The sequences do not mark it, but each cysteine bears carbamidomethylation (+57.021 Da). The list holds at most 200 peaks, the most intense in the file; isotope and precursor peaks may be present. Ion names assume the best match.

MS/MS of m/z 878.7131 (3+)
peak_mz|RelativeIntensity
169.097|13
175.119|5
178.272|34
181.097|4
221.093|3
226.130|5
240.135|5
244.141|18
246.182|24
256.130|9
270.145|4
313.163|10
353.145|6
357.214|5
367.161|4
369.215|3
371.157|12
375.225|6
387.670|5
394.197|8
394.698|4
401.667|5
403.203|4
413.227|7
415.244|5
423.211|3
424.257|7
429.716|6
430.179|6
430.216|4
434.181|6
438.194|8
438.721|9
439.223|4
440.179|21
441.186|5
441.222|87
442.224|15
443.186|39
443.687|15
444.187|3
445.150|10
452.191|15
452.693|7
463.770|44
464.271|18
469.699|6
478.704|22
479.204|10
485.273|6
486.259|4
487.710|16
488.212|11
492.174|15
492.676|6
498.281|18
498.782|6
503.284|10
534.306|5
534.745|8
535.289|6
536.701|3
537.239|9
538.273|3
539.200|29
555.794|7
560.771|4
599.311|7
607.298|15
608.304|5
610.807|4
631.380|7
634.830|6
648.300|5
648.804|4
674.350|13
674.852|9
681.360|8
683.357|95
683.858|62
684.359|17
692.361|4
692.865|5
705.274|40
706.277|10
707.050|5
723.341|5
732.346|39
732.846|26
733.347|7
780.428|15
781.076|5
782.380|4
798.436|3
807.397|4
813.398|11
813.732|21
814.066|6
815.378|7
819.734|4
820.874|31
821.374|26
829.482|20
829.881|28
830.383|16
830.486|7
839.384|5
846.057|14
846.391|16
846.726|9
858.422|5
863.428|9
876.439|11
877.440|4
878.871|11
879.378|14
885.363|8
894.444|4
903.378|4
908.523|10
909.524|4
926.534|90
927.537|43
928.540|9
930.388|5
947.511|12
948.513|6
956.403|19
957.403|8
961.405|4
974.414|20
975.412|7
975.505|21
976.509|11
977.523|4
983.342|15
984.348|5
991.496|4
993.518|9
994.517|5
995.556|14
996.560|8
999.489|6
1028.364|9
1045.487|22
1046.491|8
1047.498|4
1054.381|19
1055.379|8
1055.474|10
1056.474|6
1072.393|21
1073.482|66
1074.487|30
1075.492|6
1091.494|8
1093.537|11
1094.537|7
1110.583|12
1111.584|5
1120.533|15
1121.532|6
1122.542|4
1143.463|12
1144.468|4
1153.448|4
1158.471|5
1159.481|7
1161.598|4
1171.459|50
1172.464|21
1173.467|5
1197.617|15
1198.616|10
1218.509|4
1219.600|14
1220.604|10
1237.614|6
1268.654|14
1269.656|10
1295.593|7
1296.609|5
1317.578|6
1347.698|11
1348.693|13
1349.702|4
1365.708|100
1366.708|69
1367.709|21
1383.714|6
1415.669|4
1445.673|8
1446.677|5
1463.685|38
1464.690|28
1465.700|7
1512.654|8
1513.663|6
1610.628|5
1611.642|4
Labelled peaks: y2 at 246.18 | y3 at 375.23 | y4 at 503.28 | y5 at 631.38 | y7 at 829.48 | y7++ at 415.24 | y8 at 926.53 | y8++ at 463.77 | y9 at 1093.54 | y11 at 1295.59 | y11++ at 648.30 | y13 at 1463.69 | y13++ at 732.35 | b2 at 244.14 | b4 at 539.20 | b9 at 1072.39 | b9++ at 536.70 | b10 at 1171.46 | y3-H2O at 357.21 | y4-H2O at 485.27 | y4-NH3 at 486.26 | y8-H2O at 908.52 | y9-H3PO4 at 995.56 | y9-H3PO4++ at 498.28 | y10-H3PO4 at 1110.58 | y10-H3PO4++ at 555.79 | y11-H3PO4 at 1197.62 | y11-H3PO4++ at 599.31 | y12-H3PO4 at 1268.65 | y12-H3PO4++ at 634.83 | y13-H3PO4 at 1365.71 | y13-H2O at 1445.67 | y13-H3PO4++ at 683.36 | y13-H2O++ at 723.34 | y19-H3PO4++ at 999.49 | b2-H2O at 226.13 | b3-H3PO4 at 313.16 | b4-H3PO4 at 441.22 | b5-H3PO4 at 538.27 | b6-H3PO4 at 705.27 | b7-H3PO4++ at 401.67 | b8-H3PO4 at 903.38 | b8-H2O at 983.34 | b8-H3PO4++ at 452.19 | b8-H2O++ at 492.17 | b9-H3PO4 at 974.41 | b9-H2O at 1054.38 | b9-H3PO4++ at 487.71 | b10-H3PO4 at 1073.48 | b10-H2O at 1153.45 | b15-H3PO4 at 1610.63 | a10 at 1143.46 | p-H3PO4+++ at 846.06 | p++ at 1317.58 | internal PA at 169.10 | internal PAS at 256.13 | internal PTA at 270.15 | internal PTAV at 369.22 | internal PASD at 371.16 | internal PPTK at 424.26 | internal PPTKQE at 681.36 | b4-H3PO4 isotope at 442.22 | b8-H3PO4++ isotope at 452.69 | y8++ isotope at 464.27 | b9-H3PO4++ isotope at 488.21 | b8-H2O++ isotope at 492.68 | y9-H3PO4++ isotope at 498.78 | y11++ isotope at 648.80 | y13-H3PO4++ isotope at 683.86 | y13-H3PO4++ 2nd isotope at 684.36 | b6-H3PO4 isotope at 706.28 | y13++ isotope at 732.85 | y13++ 2nd isotope at 733.35 | y7 isotope at 830.49 | p-H3PO4+++ isotope at 846.39 | p-H3PO4+++ 2nd isotope at 846.73 | y8-H2O isotope at 909.52 | y8 isotope at 927.54 | y8 2nd isotope at 928.54 | b9-H3PO4 isotope at 975.41 | b8-H2O isotope at 984.35 | y9-H3PO4 isotope at 996.56 | b9-H2O isotope at 1055.38 | b10-H3PO4 isotope at 1074.49 | b10-H3PO4 2nd isotope at 1075.49 | y9 isotope at 1094.54 | y10-H3PO4 isotope at 1111.58 | a10 isotope at 1144.47 | b10 isotope at 1172.46 | b10 2nd isotope at 1173.47 | y11-H3PO4 isotope at 1198.62 | y12-H3PO4 isotope at 1269.66 | y11 isotope at 1296.61 | y13-H3PO4 isotope at 1366.71 | y13-H3PO4 2nd isotope at 1367.71 | y13-H2O isotope at 1446.68 | y13 isotope at 1464.69 | y13 2nd isotope at 1465.70 | b15-H3PO4 isotope at 1611.64
Match: RSS(ph)QPS(ph)PTAVPASDS(ph)PPTKQEVK (70%); or RS(ph)SQPS(ph)PTAVPASDS(ph)PPTKQEVK (25%)
Measured neutral mass: 2633.117 Da

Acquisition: The study's record names Saccharomyces cerevisiae and Homo sapiens. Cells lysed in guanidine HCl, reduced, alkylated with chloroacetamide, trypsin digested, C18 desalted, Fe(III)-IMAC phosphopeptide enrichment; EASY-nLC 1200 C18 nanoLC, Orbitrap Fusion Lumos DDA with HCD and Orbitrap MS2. MS instrument: Orbitrap Fusion Lumos.